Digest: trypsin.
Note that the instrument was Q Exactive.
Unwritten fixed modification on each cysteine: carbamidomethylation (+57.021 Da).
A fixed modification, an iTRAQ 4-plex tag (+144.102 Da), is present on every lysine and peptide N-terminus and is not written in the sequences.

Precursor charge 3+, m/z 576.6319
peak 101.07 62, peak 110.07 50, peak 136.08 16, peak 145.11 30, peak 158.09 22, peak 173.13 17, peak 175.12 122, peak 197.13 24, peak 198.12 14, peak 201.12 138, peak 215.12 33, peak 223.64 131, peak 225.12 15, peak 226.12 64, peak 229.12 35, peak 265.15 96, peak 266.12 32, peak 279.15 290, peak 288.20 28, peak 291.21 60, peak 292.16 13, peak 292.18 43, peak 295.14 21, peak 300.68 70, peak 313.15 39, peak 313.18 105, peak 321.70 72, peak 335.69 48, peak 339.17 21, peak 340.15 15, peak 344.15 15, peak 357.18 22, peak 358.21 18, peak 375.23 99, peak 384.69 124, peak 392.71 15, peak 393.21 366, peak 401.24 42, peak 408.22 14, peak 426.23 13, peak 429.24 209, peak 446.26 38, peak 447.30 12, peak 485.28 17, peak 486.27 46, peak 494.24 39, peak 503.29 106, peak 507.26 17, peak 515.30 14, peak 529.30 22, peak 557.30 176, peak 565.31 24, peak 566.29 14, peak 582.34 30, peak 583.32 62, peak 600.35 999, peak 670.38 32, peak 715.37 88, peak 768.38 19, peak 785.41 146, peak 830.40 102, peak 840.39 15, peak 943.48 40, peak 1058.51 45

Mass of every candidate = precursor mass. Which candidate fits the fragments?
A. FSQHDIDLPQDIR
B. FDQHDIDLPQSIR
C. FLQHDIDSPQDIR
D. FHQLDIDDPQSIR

Pick D, FHQLDIDDPQSIR. Count the b and y ions that match: 5 for A, 7 for B, 12 for C and 20 for D.

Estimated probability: 99%
Assignments:
* 175.12 = y1+
* 288.20 = y2+
* 375.23 = y3+
* 503.29 = y4+
* 600.35 = y5+
* 300.68 = y5++
* 715.37 = y6+
* 830.40 = y7+
* 943.48 = y8+
* 1058.51 = y9+
* 292.18 = b1+
* 429.24 = b2+
* 215.12 = b2++
* 557.30 = b3+
* 279.15 = b3++
* 670.38 = b4+
* 335.69 = b4++
* 785.41 = b5+
* 393.21 = b5++
* 507.26 = b7++
* 158.09 = y1-NH3+
* 358.21 = y3-NH3+
* 485.28 = y4-H2O+
* 486.27 = y4-NH3+
* 582.34 = y5-H2O+
* 583.32 = y5-NH3+
* 292.16 = y5-NH3++
* 768.38 = b5-NH3+
* 384.69 = b5-NH3++
* 401.24 = a2+
* 529.30 = a3+
* 173.13 = internal SI-CO
* 198.12 = internal PQ-CO
* 201.12 = internal SI
* 226.12 = internal PQ
* 229.12 = internal LD
* 266.12 = internal HQ
* 295.14 = internal PQS-H2O
* 313.15 = internal PQS
* 344.15 = internal DID
* 357.18 = internal QLD
* 426.23 = internal PQSI
* 494.24 = internal HQLD
* 101.07 = imm. Q
* 110.07 = imm. H
* 145.11 = whole tag